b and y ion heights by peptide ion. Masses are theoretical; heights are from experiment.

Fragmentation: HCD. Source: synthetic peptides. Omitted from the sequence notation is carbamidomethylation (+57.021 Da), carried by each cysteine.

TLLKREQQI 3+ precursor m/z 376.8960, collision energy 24
132.102  42.9 <y1+>
215.139  59.6 <b2+>
401.233  7.3 <y6++>
435.264  27.7 <b7++>
457.775  100.0 <y7++>
499.293  53.8 <b8++>
514.317  31.9 <y8++>
801.458  8.2 <y6+>

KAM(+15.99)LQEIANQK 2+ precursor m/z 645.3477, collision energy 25
147.113  40.1 <y1+>
200.139  19.0 <b2+>
275.171  28.1 <y2+>
347.175  16.8 <b3+>
359.184  4.3 <b6++>
389.214  46.4 <y3+>
415.722  12.6 <y7++>
415.726  12.6 <b7++>
451.244  10.7 <b8++>
460.251  79.9 <y4+>
460.259  79.9 <b4+>
508.266  14.4 <b9++>
545.782  12.5 <y9++>
572.295  27.1 <b10++>
573.336  43.1 <y5+>
581.300  13.2 <y10++>
588.317  18.7 <b5+>
702.378  42.0 <y6+>
717.360  40.1 <b6+>
830.437  100.0 <y7+>
830.444  100.0 <b7+>
901.481  63.8 <b8+>
943.521  38.3 <y8+>
1015.524  42.5 <b9+>
1090.556  29.0 <y9+>
1143.583  31.9 <b10+>
1161.593  65.4 <y10+>

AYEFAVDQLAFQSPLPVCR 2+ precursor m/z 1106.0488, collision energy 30
175.119  12.9 <y1+>
235.108  16.3 <b2+>
335.150  28.8 <y2+>
364.150  18.8 <b3+>
511.219  4.4 <b4+>
531.271  100.0 <y4+>
582.256  27.7 <b5+>
644.348  3.0 <y11++>
644.355  3.0 <y5+>
681.324  13.7 <b6+>
741.408  67.3 <y6+>
796.351  3.8 <b7+>
828.440  80.1 <y7+>
924.410  10.1 <b8+>
956.498  35.3 <y8+>
1037.494  21.4 <b9+>
1103.567  70.2 <y9+>
1108.531  7.4 <b10+>
1174.604  72.9 <y10+>
1287.688  26.5 <y11+>
1415.746  11.8 <y12+>
1530.773  35.6 <y13+>
1629.842  11.7 <y14+>

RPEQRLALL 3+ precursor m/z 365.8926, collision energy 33
132.102  53.3 <y1+>
245.186  3.4 <y2+>
254.161  14.2 <b2+>
334.185  86.6 <b5++>
383.204  10.5 <b3+>
390.727  45.3 <b6++>
426.246  100.0 <b7++>
470.285  1.2 <y8++>
482.788  15.0 <b8++>
511.262  6.8 <b4+>
851.485  7.0 <b7+>

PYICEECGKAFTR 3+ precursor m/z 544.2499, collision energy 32
175.119  5.7 <y1+>
261.123  39.1 <b2+>
276.167  5.1 <y2+>
340.198  0.6 <y6++>
374.207  5.7 <b3+>
420.213  10.1 <y7++>
423.235  9.9 <y3+>
484.735  5.8 <y8++>
494.272  28.2 <y4+>
534.238  2.5 <b4+>
549.256  9.9 <y9++>
622.367  5.5 <y5+>
629.271  100.0 <y10++>
663.281  3.5 <b5+>
679.389  20.1 <y6+>
685.813  86.7 <y11++>
767.345  51.8 <y12++>
792.323  3.2 <b6+>
839.419  20.1 <y7+>
968.462  18.7 <y8+>
1097.504  20.5 <y9+>
1257.535  17.5 <y10+>

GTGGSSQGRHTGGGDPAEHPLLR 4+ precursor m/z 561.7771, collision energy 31
159.076  16.2 <b2+>
175.119  5.4 <y1+>
216.098  3.6 <b3+>
249.674  9.4 <y4++>
318.203  12.1 <y5++>
382.724  4.3 <y6++>
401.287  4.9 <y3+>
463.215  4.9 <b10++>
466.769  100.0 <y8++>
498.340  52.3 <y4+>
513.739  7.4 <b11++>
542.250  10.1 <b12++>
557.289  34.8 <y16+++>
581.304  9.7 <y11++>
582.923  6.3 <b19+++>
599.975  4.6 <y17+++>
609.815  5.3 <y12++>
628.986  10.2 <y18+++>
635.399  10.9 <y5+>
656.785  47.0 <b15++>
657.996  10.7 <y19+++>
660.339  7.5 <y13++>
677.003  13.1 <y20+++>
690.663  9.6 <b22+++>
696.011  65.3 <y21+++>
740.830  7.4 <b17++>
764.441  5.8 <y6+>
805.351  17.7 <b18++>
932.531  12.1 <y8+>

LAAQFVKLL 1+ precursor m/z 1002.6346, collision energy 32
185.128  23.6 <b2+>
245.186  5.4 <y2+>
256.166  16.9 <b3+>
373.281  55.7 <y3+>
384.224  65.8 <b4+>
472.349  21.9 <y4+>
531.293  89.0 <b5+>
619.418  14.4 <y5+>
630.361  50.2 <b6+>
758.456  19.4 <b7+>
818.513  7.4 <y7+>
871.540  100.0 <b8+>
889.551  5.4 <y8+>